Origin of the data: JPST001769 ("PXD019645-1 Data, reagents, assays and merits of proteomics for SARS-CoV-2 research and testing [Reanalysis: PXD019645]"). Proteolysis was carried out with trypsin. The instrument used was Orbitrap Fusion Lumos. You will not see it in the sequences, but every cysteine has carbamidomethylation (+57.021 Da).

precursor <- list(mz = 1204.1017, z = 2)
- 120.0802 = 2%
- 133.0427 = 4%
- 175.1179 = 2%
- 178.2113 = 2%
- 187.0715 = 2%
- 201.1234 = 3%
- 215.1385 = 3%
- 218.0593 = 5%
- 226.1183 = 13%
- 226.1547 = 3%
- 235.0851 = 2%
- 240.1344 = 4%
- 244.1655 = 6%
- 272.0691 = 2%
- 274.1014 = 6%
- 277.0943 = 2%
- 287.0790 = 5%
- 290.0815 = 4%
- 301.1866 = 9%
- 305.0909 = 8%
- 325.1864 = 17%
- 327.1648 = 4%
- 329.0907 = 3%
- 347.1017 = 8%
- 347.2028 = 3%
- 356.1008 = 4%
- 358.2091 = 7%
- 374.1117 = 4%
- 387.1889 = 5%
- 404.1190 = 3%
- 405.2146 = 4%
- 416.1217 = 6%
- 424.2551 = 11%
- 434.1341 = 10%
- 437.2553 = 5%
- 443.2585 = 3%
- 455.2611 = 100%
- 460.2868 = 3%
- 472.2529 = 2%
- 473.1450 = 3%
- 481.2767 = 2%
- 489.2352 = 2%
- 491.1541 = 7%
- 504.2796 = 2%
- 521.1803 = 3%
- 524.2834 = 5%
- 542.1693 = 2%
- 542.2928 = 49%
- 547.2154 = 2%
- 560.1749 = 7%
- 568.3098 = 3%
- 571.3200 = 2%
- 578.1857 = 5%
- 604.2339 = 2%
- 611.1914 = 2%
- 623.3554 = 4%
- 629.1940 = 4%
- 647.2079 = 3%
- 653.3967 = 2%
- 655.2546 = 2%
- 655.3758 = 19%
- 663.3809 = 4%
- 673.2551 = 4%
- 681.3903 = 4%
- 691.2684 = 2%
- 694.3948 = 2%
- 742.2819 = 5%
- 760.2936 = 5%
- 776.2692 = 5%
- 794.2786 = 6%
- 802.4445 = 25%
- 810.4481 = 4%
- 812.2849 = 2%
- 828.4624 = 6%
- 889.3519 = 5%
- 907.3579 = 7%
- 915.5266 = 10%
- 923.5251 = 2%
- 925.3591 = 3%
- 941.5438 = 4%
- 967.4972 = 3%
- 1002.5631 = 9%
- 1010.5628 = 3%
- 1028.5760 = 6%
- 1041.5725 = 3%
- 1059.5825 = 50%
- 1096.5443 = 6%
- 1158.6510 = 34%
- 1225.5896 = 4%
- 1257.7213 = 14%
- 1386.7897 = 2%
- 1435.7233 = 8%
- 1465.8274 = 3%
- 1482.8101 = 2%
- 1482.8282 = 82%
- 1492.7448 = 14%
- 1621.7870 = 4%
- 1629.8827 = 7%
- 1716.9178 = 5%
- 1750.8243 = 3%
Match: ISGECGSSFPQVVGSLFLSPGGPK - very strong, 99%
Share of listed intensity explained: 75%
Backbone bonds with an ion: 19 of 23
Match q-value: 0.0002
Precursor neutral mass: 2406.189 Da
Order taken from the database: I1-S2, G3-E4, P10-Q11, P23-K24
Annotated peaks: immonium F 120.0802, immonium C(cam) 133.0427, int. GE 187.0715, b2 201.1234, int. CG 218.0593, int. PQ 226.1183, y2-H2O 226.1547, b3-H2O 240.1344, y2 244.1655, int. EC-H2O 272.0691, int. SGE 274.1014, int. CGS-H2O 287.0790, int. EC 290.0815, y3 301.1866, int. CGS 305.0909, int. PQV 325.1864, int. GEC-H2O 329.0907, int. GEC 347.1017, y4 358.2091, b4 387.1889, int. GSLF 405.2146, int. PQVV 424.2551, int. SGEC 434.1341, y5 455.2611, int. FPQV 472.2529, int. PQVVG 481.2767, y6-H2O 524.2834, y6 542.2928, b5 547.2154, int. PQVVGS 568.3098, y12-NH3^2 571.3200, b6 604.2339, y7 655.3758, b7-H2O 673.2551, b7 691.2684, b8-H2O 760.2936, y8 802.4445, b9-H2O 907.3579, y9 915.5266, b9 925.3591, y10 1002.5631, y11-H2O 1041.5725, y11 1059.5825, y12 1158.6510, y13 1257.7213, y15 1482.8282, y16 1629.8827, y17 1716.9178